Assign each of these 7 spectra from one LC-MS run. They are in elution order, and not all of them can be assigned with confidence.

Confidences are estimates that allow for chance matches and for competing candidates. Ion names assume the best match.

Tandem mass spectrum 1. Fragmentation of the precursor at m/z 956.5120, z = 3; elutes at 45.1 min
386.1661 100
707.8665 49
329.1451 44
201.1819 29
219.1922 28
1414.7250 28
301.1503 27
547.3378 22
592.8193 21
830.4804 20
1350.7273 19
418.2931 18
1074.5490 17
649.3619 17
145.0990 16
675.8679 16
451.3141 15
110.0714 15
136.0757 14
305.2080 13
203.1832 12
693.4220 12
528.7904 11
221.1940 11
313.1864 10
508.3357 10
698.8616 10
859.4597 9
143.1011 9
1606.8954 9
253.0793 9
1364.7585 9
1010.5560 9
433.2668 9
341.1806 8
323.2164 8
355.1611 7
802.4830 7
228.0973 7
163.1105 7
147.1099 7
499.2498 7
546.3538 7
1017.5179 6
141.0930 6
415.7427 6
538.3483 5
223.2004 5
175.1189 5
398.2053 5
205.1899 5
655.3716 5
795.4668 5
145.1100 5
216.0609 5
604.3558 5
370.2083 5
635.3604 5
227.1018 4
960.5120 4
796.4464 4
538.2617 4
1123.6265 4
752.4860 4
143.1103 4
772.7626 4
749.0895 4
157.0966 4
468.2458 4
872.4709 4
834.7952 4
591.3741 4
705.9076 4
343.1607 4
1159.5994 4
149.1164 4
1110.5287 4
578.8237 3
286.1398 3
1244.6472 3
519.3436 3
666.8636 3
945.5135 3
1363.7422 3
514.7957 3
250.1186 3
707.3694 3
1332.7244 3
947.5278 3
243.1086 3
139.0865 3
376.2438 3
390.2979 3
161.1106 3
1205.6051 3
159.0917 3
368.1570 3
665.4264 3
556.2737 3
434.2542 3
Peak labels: 433.2668 b1; 546.3538 b2; 693.4220 b3; 830.4804 b4; 415.7427 b4^2+; 528.7904 b6^2+; 592.8193 b7^2+; 649.3619 b8^2+; 705.9076 b9^2+; 665.4264 a3; 802.4830 a4; 110.0714 imm(H); 136.0757 imm(Y)
Rank 1: (+304.21)-QLFHPEQLITGK(+304.21)EDAANNYA
Reliability: 70%

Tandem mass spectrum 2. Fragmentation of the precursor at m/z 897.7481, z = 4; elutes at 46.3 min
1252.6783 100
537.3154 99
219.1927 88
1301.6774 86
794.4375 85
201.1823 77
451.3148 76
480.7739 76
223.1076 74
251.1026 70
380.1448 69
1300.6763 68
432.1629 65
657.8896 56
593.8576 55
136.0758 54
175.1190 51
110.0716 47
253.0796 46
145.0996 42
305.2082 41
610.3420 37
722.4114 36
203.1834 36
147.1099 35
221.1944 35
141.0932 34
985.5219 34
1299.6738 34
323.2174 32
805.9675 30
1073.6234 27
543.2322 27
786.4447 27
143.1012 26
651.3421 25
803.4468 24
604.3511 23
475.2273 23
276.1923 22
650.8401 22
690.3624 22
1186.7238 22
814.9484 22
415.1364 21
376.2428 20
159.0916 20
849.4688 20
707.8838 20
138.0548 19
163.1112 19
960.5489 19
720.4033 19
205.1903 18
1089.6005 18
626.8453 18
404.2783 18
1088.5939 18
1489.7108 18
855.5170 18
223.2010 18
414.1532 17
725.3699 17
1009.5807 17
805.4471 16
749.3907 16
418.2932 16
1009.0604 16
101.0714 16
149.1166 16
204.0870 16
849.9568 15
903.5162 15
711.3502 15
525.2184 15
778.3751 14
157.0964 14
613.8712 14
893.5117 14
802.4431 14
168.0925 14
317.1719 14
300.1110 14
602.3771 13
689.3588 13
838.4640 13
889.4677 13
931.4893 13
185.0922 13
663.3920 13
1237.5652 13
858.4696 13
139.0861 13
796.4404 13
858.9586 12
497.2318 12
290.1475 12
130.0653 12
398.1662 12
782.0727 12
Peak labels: 451.3148 y1; 794.4375 y4; 613.8712 y5^2+; 805.9675 y9^2+; 855.5170 y10^2+; 1009.0604 y13^2+; 960.5489 b5; 480.7739 b5^2+; 1073.6234 b6; 537.3154 b6^2+; 1186.7238 b7; 593.8576 b7^2+; 657.8896 b8^2+; 722.4114 b9^2+; 786.4447 b10^2+; 814.9484 b11^2+; 858.4696 b12^2+; 849.4688 b12-H2O^2+; 849.9568 b12-NH3^2+; 931.4893 b13-NH3^2+; 893.5117 precursor-NH3^4+; 101.0714 imm(Q); 136.0758 imm(Y)
Rank 1: (+304.21)-REELQLLQEQGSYVGEVVK(+304.21)PMDK(+304.21)
Reliability: 99%
Chemical formula: C137[13C]21H263N40[15N]3O48S
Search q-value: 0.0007
Species: Penaeus vannamei
Order not fixed by the main ion series: R1-Q5, G15-V18, P20-D22

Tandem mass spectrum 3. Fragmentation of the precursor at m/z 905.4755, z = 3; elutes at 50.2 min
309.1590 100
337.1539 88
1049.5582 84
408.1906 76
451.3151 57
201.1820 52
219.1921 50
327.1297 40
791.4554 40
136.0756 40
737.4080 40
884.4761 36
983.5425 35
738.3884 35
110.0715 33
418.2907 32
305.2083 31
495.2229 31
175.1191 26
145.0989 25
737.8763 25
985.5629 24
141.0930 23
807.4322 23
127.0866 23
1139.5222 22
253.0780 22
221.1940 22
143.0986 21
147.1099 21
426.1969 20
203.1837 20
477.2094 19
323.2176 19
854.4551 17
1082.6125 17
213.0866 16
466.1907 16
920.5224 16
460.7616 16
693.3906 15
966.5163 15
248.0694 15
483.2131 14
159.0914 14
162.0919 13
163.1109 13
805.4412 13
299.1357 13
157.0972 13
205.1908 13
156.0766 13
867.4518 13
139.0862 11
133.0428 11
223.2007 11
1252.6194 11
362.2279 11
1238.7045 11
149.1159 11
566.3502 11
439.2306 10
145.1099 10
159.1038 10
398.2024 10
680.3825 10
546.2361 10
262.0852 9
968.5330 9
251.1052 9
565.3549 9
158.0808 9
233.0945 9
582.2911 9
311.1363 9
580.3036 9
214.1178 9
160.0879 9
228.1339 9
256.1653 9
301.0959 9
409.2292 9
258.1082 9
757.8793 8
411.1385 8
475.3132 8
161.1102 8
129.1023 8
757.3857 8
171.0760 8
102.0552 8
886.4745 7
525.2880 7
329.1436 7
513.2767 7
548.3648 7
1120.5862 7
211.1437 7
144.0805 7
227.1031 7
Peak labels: 451.3151 y1; 566.3502 y2; 680.3825 y3; 737.4080 y4; 884.4761 y5; 983.5425 y6; 1082.6125 y7; 1238.7045 y9; 362.2279 b1; 580.3036 b3; 693.3906 b4; 807.4322 b5; 920.5224 b6; 1049.5582 b7; 867.4518 y5-NH3; 966.5163 y6-NH3; 985.5629 b7-CH4SO; 256.1653 VGV internal; 102.0552 imm(E)
Rank 1: (+304.21)-GM(+15.99)ALNLEPDN(+0.98)VGVVVFGNDK(+304.21) picked at isotope +1
Reliability: 85%
Chemical formula: C105[13C]14H193N29[15N]2O38S
Order not fixed by the main ion series: M2-A3, P8-V11, G12-V13

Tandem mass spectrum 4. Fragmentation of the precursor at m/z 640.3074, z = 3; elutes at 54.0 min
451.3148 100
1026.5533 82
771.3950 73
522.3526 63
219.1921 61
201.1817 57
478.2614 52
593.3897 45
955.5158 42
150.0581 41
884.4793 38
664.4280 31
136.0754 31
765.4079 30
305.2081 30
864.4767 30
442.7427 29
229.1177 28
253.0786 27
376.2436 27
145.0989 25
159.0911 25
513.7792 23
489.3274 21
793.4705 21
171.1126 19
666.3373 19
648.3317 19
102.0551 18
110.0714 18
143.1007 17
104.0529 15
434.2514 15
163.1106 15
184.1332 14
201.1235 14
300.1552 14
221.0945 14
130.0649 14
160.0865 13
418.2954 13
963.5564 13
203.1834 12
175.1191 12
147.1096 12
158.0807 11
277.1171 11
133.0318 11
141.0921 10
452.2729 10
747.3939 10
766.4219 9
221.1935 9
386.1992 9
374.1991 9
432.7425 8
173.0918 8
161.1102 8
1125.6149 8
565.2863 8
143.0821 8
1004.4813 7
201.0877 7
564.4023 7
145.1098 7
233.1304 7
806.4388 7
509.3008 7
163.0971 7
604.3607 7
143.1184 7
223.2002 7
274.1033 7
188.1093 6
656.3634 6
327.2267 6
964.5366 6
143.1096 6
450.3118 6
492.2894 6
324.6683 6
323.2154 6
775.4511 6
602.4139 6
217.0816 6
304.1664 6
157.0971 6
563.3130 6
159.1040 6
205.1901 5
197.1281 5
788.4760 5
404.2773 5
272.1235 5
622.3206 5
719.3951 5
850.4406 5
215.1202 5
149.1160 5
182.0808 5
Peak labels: 150.0581 y1; 221.0945 y2; 434.2514 b1; 565.2863 b2; 666.3373 b3; 765.4079 b4; 864.4767 b5; 963.5564 b6; 648.3317 b3-H2O; 747.3939 b4-H2O; 102.0551 imm(E); 104.0529 imm(M)
Rank 1: (+304.21)-EMTVVVADTGDFEAM
Reliability: 90%
Chemical formula: C75[13C]7H131N18[15N]O29S2
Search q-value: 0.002
Species: Penaeus vannamei
Order not fixed by the main ion series: A7-E13

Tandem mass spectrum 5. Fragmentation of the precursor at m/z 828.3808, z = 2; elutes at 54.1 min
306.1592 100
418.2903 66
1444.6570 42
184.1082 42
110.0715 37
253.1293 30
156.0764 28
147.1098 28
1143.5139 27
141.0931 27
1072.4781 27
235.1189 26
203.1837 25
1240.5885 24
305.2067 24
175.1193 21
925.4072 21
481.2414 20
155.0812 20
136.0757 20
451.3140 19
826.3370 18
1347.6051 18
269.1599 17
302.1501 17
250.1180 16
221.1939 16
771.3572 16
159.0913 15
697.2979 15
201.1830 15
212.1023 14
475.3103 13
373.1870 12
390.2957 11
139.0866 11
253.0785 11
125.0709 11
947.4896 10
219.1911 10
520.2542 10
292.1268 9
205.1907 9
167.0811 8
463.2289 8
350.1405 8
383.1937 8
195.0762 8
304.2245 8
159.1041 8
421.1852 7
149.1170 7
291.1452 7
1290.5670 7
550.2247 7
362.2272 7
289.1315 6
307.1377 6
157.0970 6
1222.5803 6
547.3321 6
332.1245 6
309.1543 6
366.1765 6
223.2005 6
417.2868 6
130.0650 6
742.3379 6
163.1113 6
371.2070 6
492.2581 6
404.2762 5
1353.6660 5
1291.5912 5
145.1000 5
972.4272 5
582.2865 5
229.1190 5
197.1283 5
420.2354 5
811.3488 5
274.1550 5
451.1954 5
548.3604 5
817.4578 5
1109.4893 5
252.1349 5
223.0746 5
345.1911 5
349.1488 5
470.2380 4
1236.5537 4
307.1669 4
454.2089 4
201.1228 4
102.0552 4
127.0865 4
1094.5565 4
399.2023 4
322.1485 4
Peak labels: 175.1193 y1; 306.1592 y2; 421.1852 y3; 550.2247 y4; 697.2979 y5; 826.3370 y6; 925.4072 y7; 1072.4781 y8; 1143.5139 y9; 1290.5670 y10; 1347.6051 y11; 1444.6570 y12; 771.3572 y13^2+; 212.1023 b2; 309.1543 b3; 366.1765 b4; 289.1315 y2-NH3; 195.0762 b2-NH3; 291.1452 b3-H2O; 292.1268 b3-NH3; 349.1488 b4-NH3; 184.1082 a2; 252.1349 PPG internal; 302.1501 PGF internal; 373.1870 PGFA internal; 399.2023 PPGF internal; 470.2380 PPGFA internal; 520.2542 PGFAF internal; 102.0552 imm(E)
Rank 1: NPPGFAFVEFEDMR
Reliability: 99%
Chemical formula: C76H106N18O22S
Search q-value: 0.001
Species: Penaeus vannamei
Order not fixed by the main ion series: none

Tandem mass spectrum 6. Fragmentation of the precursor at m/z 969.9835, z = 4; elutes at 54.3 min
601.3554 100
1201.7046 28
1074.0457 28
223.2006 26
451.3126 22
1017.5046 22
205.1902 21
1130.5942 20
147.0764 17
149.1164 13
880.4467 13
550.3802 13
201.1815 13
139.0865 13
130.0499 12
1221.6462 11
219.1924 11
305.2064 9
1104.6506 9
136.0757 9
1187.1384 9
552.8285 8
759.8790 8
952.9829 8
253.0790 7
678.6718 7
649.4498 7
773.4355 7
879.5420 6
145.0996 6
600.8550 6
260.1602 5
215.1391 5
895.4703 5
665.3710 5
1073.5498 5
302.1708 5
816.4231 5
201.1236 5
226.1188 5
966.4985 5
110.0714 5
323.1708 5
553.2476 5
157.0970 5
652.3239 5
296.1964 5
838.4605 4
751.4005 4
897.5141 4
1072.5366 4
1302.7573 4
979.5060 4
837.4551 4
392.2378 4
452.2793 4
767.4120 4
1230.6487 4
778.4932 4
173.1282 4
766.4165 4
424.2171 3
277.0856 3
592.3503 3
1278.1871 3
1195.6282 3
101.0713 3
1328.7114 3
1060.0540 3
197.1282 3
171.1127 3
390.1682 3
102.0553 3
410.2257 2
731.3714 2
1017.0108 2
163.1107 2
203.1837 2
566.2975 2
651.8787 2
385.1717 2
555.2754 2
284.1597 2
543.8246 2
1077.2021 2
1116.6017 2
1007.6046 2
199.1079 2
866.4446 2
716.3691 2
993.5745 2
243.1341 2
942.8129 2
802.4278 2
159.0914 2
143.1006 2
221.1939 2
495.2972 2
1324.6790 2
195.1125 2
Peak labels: 147.0764 y1; 260.1602 y2; 452.2793 b1; 767.4120 b3; 993.5745 b5; 1195.6282 b7; 1324.6790 b8; 731.3714 b9^2+; 759.8790 b10^2+; 816.4231 b11^2+; 880.4467 b12^2+; 979.5060 b14^2+; 1072.5366 b16^2+; 130.0499 y1-NH3; 243.1341 y2-NH3; 101.0713 imm(Q); 102.0553 imm(E); 110.0714 imm(H); 136.0757 imm(Y); 159.0914 imm(W)
Rank 1: (+304.21)-FWEIISDEHGIQPTGEYTGTDK(+304.21)DLM(+15.99)ELQ
Reliability: 90%
Chemical formula: C158[13C]14H262N40[15N]2O57S
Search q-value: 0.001
Order not fixed by the main ion series: W2-E3, S6-D7, P13-T14, G15-E16, Y17-E26

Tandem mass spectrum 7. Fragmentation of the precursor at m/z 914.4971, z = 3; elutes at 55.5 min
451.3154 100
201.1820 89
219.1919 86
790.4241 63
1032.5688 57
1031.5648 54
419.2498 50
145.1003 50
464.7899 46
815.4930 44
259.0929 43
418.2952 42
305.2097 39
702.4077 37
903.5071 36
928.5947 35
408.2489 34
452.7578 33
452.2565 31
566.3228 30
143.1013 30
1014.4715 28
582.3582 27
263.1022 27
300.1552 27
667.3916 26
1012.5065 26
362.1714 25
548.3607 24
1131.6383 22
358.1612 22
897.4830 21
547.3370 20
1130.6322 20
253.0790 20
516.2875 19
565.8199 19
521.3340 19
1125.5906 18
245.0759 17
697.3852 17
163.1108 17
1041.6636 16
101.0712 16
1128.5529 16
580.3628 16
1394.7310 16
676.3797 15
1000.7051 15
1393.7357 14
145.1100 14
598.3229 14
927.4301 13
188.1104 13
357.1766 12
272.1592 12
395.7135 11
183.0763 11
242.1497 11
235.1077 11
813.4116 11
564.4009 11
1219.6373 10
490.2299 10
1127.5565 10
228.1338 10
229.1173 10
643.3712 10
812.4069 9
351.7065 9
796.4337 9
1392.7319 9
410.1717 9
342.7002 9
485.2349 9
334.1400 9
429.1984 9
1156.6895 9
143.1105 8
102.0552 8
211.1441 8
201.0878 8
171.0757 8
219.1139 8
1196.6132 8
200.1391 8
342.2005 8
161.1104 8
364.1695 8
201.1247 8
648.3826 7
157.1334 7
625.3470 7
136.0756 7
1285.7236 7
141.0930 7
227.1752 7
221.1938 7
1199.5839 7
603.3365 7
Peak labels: 451.3154 y1; 580.3628 y2; 667.3916 y3; 796.4337 y4; 897.4830 y5; 1012.5065 y6; 1125.5906 y7; 1196.6132 y8; 419.2498 b1; 603.3365 b3; 702.4077 b4; 815.4930 b5; 928.5947 b6; 1041.6636 b7; 1156.6895 b8; 1285.7236 b9; 272.1592 SAL internal; 300.1552 ALD internal; 342.2005 LLD internal; 358.1612 LDE internal; 429.1984 LDEA internal; 102.0552 imm(E); 305.2097 intact tag
Rank 1: (+304.21)-NPSVLLLDEATSALDTESEK(+304.21) picked at isotope +1
Reliability: 99%
Chemical formula: C104[13C]14H198N28[15N]2O43
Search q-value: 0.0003
Species: Penaeus vannamei
Order not fixed by the main ion series: P2-S3, A10-S12

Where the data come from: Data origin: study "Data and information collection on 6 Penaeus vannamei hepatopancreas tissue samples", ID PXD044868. Derived from Penaeus vannamei. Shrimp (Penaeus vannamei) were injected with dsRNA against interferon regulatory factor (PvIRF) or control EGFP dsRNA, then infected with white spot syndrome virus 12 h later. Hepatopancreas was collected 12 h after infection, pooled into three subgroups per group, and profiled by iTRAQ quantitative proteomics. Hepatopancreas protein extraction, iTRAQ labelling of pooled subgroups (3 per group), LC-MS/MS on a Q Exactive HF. Conditions of this sample: material: hepatopancreas; treatment: white spot syndrome virus infection; time: 12 h post infection. Proteins were cut into peptides with trypsin. The data come from Q Exactive HF.